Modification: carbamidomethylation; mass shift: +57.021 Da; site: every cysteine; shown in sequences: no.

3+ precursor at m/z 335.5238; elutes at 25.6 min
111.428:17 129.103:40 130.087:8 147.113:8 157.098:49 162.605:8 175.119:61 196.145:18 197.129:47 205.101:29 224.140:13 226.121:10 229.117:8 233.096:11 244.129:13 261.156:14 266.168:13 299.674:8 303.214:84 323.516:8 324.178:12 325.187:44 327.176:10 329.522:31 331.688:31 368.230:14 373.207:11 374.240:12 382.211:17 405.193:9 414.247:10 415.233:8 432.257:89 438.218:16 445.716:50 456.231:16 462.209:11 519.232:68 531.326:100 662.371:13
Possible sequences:
  QLTMVEKR 0.99
Explained intensity: 57%
Protein: Rab proteins geranylgeranyltransferase component A 1 (CHM, P24386)
Position in protein: 286-293
Organism: Homo sapiens
Explained peaks: 175.119 (y(1)), 303.214 (y(2)), 432.257 (y(3)), 531.326 (y(4)), 266.168 (y(4)++), 662.371 (y(5)), 331.688 (y(5)++), 382.211 (y(6)++), 414.247 (y(3)-H2O), 415.233 (y(3)-NH3), 373.207 (y(6)-H2O++), 224.140 (b(2)-H2O), 325.187 (b(3)-H2O), 456.231 (b(4)-H2O), 329.522 (parent-H2O+++), 205.101 (internal TM-CO), 229.117 (internal VE), 233.096 (internal TM)

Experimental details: Taxon: Homo sapiens. Enzymatic digestion was performed using trypsin. Precursors were fragmented using HCD.